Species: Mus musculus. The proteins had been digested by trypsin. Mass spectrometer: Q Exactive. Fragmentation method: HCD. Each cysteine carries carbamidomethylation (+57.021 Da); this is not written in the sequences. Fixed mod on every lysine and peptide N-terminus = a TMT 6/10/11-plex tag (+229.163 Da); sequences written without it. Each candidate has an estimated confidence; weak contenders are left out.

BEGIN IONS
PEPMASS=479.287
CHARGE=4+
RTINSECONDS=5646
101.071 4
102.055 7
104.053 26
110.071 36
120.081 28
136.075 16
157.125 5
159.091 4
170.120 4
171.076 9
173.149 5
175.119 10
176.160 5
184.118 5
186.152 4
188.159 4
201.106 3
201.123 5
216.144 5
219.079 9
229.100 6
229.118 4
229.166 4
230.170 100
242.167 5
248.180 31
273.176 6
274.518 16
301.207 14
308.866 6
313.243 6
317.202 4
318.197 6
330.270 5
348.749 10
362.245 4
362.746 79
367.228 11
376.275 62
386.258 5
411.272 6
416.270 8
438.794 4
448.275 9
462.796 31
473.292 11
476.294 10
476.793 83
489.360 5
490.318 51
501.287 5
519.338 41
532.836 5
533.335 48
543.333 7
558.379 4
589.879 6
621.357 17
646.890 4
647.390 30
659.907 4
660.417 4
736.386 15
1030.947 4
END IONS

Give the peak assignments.
m/z 230.170: intact tag
m/z 476.793: b4(2+)
m/z 362.746: b2(2+)
m/z 376.275: y1
m/z 490.318: y2
m/z 533.335: b5(2+)
m/z 110.071: imm. H
m/z 647.390: b7(2+)
m/z 104.053: imm. M
m/z 621.357: y3
m/z 274.518: b3(3+)
m/z 736.386: y4
m/z 367.228: b1
m/z 473.292: y2-NH3
m/z 411.272: b3(2+)
m/z 589.879: b6(2+)
m/z 318.197: b4(3+)
m/z 229.100: int(PM)
m/z 201.123: int(ID-CO)
m/z 242.167: b2(3+)
m/z 184.118: b1(2+)
m/z 229.118: int(ID)
m/z 201.106: int(PM-CO)

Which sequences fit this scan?
HKPMLIDMNK - 99%

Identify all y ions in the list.
y1, y2, y3 and y4.